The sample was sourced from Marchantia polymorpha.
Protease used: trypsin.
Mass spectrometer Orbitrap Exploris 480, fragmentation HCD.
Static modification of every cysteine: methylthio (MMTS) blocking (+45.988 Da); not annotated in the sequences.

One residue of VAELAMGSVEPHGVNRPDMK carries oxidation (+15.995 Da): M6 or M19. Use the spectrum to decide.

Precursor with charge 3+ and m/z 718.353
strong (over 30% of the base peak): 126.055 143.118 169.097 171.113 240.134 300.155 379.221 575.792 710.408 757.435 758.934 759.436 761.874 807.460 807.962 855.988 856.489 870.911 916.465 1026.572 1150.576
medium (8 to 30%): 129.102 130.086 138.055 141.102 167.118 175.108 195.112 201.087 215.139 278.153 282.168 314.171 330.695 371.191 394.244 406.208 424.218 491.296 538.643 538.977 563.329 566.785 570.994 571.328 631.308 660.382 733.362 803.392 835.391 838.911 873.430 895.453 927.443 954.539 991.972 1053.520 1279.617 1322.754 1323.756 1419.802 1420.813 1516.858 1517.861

It is on M6, making the peptide VAELAM(ox)GSVEPHGVNRPDMK. The modification must be on M6, not on M19, to fit y10++ at 575.792, y14++ at 761.874 and y10 at 1150.576.

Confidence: 99%
What each peak is: [(278.153, "y2 +MK"), (916.465, "y8"), (1053.520, "y9 +H"), (1150.576, "y10 +P"), (575.792, "y10++"), (1279.617, "y11 +E"), (733.362, "y13++ +SV"), (761.874, "y14++ +G"), (835.391, "y15++ +M(ox)"), (870.911, "y16++ +A"), (927.443, "y17++ +L"), (991.972, "y18++ +E"), (171.113, "b2 +VA"), (300.155, "b3 +E"), (631.308, "b6 +LAM(ox)"), (129.102, "y1-H2O"), (130.086, "y1-NH3"), (566.785, "y10-H2O++"), (803.392, "y15-CH4SO++"), (838.911, "y16-CH4SO++"), (895.453, "y17-CH4SO++"), (143.118, "a2"), (314.171, "int. AEL")]
Likely co-fragmented peptide: TTPAAPPPPPAKPATPPPPPPR [z=3] - b4 371.191, y5 563.329, y6 660.382, y7 757.435, y10 1026.572, y13 1322.754, y14 1419.802, y15 1516.858